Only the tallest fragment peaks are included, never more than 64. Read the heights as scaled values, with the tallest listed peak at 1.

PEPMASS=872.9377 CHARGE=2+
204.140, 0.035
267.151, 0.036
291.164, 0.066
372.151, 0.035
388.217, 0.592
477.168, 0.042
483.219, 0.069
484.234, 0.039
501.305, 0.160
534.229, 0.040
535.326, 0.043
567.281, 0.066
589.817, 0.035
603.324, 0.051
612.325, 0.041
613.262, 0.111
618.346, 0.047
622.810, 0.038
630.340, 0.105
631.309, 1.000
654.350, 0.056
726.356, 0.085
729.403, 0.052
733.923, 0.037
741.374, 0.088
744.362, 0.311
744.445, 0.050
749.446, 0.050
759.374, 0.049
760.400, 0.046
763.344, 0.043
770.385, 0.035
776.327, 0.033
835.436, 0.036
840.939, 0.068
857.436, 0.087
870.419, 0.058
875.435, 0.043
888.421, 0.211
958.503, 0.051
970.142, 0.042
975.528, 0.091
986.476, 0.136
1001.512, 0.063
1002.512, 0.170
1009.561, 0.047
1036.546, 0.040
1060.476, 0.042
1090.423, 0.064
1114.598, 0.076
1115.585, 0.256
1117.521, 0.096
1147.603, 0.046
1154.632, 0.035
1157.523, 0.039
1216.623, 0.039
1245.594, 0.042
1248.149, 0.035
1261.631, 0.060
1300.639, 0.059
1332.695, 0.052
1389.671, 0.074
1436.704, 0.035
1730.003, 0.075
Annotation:
291.164: y3
388.217: y4
501.305: y5
630.340: y6
759.374: y7
888.421: y8
1001.512: y9
1114.598: y10
1261.631: y11
631.309: y11++
1389.671: y12
484.234: b4
744.362: b6
857.436: b7
986.476: b8
612.325: y6-H2O
741.374: y7-H2O
870.419: y8-H2O
622.810: y11-NH3++
613.262: b5-H2O
726.356: b6-H2O
1436.704: b12-H2O
What it could be:
1. (ac)-AELQM(ox)LLEEEIPSGK | 0.99
Elemental formula: C75H125N17O28S | Calculated monoisotopic mass: 1743.8601 Da | Cleavages seen: 10 of 14 | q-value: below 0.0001 | Species: Homo sapiens | Observed mass: 1743.861 Da | Stretches of unproven order: A1-L3, S13-K15

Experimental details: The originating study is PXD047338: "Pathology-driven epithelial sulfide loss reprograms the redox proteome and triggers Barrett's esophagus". Sample organism: Homo sapiens. Proteolysis: trypsin. The data come from timsTOF Pro 2.